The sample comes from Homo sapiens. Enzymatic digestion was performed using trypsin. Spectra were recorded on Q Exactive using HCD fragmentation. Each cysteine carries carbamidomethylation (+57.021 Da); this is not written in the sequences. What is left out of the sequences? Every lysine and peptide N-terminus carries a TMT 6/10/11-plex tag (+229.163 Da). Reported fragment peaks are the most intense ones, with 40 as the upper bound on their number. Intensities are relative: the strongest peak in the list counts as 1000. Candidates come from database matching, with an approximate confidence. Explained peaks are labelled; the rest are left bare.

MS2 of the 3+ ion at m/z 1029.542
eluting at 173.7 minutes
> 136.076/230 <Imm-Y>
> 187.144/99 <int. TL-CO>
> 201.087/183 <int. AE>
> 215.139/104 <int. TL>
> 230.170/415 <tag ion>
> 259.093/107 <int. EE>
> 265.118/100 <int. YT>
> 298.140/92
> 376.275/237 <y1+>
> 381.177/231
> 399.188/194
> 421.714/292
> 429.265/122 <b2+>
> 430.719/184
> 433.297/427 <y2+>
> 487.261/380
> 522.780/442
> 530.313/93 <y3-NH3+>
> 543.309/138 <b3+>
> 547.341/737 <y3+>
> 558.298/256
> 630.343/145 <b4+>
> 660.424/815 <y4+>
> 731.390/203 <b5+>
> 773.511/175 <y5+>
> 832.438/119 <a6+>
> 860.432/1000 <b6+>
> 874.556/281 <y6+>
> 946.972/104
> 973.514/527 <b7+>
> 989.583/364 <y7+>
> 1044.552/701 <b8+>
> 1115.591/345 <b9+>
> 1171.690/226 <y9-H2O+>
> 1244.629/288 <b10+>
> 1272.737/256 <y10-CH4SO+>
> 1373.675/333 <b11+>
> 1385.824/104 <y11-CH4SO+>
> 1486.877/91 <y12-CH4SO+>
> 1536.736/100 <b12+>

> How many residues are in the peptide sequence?
The peptide is 24 residues long.

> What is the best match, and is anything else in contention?
AQNSTELAAEEYTLM[Oxidation]SIDTIINGK
Chance of being right: 99%

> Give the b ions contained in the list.
b2, b3, b4, b5, b6, b7, b8, b9, b10, b11 and b12.

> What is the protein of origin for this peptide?
Glutamate--cysteine ligase catalytic subunit (GCLC, P48506), residues 504 to 527.